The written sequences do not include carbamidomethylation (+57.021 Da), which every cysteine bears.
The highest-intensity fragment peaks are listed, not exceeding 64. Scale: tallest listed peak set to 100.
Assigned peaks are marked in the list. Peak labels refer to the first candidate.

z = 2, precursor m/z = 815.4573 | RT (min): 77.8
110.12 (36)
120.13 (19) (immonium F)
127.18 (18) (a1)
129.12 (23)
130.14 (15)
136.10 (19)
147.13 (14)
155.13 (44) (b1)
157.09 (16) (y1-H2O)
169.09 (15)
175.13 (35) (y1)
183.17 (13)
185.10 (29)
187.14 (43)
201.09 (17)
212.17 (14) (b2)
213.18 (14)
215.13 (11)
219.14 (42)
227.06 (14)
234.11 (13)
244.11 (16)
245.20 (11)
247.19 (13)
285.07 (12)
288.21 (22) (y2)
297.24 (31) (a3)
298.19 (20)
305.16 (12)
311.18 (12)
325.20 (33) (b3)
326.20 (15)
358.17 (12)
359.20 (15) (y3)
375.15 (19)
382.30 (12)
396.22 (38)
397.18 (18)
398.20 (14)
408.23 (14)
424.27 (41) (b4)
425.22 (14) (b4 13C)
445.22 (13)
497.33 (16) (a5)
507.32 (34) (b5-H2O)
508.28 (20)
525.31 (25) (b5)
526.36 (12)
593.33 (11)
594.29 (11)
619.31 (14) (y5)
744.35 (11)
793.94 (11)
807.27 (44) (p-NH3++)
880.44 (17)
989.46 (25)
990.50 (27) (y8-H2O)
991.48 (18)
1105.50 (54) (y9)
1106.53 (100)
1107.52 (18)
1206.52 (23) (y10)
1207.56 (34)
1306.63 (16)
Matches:
- (+26.02)-KGIVTPEMEFIAIR - 0.40
- something unlisted - 0.60
Measured neutral mass: 1628.900 Da

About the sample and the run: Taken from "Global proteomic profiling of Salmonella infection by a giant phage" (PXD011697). The material is from Salmonella phage SPN3US. Conditions of this sample: material: cells; medium: M9CA medium with glucose. Proteins were subjected to digestion with trypsin. Which instrument? Orbitrap Fusion Lumos. Fragments were measured at unit resolution, so match them within 0.5 m/z.